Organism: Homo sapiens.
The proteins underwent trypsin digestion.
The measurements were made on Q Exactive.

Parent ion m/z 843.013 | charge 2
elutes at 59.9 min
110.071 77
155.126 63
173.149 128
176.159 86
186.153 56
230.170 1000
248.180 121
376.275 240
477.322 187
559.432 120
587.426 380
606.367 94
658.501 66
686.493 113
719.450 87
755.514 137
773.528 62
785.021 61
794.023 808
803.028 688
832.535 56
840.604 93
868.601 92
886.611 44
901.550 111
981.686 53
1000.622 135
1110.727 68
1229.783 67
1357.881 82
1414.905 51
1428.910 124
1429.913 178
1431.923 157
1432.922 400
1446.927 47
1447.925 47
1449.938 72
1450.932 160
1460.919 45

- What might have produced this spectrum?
  [TMT6plex]-K[TMT6plex]VS[Phospho]IIETK[TMT6plex]
How sure: firm, 99%

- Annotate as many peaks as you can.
  230.17 (cleaved tag), 376.28 (y1), 477.32 (y2), 559.43 (a1), 587.43 (b1), 606.37 (y3), 658.50 (a2), 686.49 (b2), 719.45 (y4), 755.51 (b3-98), 794.02 (precursor-98^2), 832.54 (y5), 868.60 (b4-98), 901.55 (y6-98), 981.69 (b5-98), 1000.62 (y7-98), 1110.73 (b6-98)